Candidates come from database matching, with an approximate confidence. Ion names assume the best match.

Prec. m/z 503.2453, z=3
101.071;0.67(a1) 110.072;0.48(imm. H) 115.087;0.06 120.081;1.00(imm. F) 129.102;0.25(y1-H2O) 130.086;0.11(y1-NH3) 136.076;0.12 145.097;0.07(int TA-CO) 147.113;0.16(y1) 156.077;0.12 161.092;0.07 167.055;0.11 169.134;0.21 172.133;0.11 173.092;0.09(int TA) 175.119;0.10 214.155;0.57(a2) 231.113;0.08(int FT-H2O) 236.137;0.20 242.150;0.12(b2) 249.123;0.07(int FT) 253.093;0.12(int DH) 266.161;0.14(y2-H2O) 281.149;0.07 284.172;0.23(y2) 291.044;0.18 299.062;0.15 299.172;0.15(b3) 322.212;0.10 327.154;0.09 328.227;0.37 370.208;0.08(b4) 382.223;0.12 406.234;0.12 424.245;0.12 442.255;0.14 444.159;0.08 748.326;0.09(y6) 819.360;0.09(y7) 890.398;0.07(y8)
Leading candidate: [Carbamidomethyl]-AIGAFTAADSFDHK (0.70)
Measured neutral mass: 1506.714 Da

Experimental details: The biological source of the sample is Rattus norvegicus. The sample: method: nanoLC-MS/MS, data-dependent acquisition, label-free. Proteins were subjected to digestion with trypsin.